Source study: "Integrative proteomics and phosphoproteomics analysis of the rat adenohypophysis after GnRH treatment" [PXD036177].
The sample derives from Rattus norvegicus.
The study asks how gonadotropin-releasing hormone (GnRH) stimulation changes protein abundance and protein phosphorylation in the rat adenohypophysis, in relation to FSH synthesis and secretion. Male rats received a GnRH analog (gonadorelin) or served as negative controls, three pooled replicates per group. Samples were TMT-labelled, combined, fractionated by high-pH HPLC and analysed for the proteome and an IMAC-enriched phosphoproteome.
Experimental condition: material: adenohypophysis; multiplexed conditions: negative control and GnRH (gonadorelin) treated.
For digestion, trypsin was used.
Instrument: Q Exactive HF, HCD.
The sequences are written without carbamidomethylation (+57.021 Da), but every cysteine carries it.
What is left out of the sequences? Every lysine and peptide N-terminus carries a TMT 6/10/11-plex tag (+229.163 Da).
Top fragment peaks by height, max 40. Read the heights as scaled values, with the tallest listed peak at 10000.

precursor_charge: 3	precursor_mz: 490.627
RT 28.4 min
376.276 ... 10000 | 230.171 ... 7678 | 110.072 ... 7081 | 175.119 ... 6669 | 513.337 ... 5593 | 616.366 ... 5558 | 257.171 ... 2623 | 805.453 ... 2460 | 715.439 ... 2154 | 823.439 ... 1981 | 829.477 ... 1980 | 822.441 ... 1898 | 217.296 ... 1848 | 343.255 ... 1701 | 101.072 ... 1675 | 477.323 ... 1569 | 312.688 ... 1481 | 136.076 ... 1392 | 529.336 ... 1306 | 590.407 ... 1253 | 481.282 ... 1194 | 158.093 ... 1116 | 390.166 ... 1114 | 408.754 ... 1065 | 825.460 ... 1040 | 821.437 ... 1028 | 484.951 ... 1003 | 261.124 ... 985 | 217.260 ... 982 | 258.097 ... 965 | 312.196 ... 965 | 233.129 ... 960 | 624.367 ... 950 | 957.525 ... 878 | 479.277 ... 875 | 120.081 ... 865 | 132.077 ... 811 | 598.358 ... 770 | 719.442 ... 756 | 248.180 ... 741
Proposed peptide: IWSVNQHK
How sure: 99%
Mods: only the fixed ones
Formula: C62[13C]8H110N16[15N]2O16
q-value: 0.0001
Residues whose order the peaks leave open: none
Assigned peaks:
376.28,y1 +K
513.34,y2 +H
257.17,y2^2
343.26,b1 +I
529.34,b2 +W
616.37,b3 +S
715.44,b4 +V
829.48,b5 +N
624.37,y3-17
312.69,y3-17^2
598.36,b3-18
484.95,parent-17^3
101.07,Imm-Q
110.07,Imm-H
230.17,cleaved tag